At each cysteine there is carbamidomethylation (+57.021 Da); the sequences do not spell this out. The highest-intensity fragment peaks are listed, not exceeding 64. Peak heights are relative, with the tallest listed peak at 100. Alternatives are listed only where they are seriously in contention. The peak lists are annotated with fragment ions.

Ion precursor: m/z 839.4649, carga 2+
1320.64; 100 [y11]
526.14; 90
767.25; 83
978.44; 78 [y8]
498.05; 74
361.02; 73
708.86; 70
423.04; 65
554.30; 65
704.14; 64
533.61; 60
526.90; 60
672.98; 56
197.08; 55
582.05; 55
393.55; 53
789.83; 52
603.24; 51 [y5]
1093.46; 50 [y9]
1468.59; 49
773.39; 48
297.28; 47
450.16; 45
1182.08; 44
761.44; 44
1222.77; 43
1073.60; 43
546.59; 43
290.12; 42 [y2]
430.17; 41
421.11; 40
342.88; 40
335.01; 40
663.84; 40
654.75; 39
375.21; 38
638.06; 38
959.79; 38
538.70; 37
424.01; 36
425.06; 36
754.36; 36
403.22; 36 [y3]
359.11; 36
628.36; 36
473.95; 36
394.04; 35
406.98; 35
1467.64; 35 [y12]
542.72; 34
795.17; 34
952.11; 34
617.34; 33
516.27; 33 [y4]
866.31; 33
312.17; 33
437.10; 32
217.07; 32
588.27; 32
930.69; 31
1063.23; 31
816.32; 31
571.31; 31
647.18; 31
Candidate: IPFVQDLVYSLIDR [0.99]
Chemical formula: C79H124N18O22; Calculated mass: 1676.9138 Da; Mass error: +0.9 ppm; Share of listed intensity explained: 14%; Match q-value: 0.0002; Source protein: Chaperone protein DnaK (dnaK, Q10XJ2); Location: 341-354; Measured neutral mass: 1676.915 Da; Residues whose order the peaks leave open: I1-P2, V4-Q5, L7-Y9, D13-R14

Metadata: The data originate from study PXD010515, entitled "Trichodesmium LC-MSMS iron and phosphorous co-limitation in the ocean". Organism(s): Trichodesmium erythraeum IMS101. Conditions of this sample: strain: IMS101. Digestion enzyme: trypsin. Spectra were acquired on Orbitrap Fusion. Expect fragment mass errors of up to 0.5 m/z.